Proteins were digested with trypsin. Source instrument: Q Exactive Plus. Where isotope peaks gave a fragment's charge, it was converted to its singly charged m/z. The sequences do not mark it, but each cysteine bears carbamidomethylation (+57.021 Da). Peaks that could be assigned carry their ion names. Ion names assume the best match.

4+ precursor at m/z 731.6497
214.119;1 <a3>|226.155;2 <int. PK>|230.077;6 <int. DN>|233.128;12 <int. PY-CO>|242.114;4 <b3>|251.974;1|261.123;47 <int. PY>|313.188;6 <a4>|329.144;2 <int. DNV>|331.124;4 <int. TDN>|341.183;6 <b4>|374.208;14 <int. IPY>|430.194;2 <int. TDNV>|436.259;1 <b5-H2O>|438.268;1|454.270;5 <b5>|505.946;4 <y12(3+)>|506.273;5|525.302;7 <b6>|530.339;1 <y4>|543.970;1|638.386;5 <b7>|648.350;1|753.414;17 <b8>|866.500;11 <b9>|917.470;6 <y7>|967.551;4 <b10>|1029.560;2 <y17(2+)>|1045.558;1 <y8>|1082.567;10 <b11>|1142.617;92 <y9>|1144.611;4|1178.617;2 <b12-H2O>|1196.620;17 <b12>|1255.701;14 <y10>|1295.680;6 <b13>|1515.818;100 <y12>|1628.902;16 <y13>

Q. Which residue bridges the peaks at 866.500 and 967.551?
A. The spacing comes out at 101.051. That corresponds to threonine (T), residue mass 101.048.

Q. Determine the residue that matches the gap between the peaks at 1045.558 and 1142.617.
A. Measured gap 97.059 versus residue mass 97.053: a match to proline (P).

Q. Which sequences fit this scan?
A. SPGVIALDITDNVIPYIPKEEEKVQR [0.98]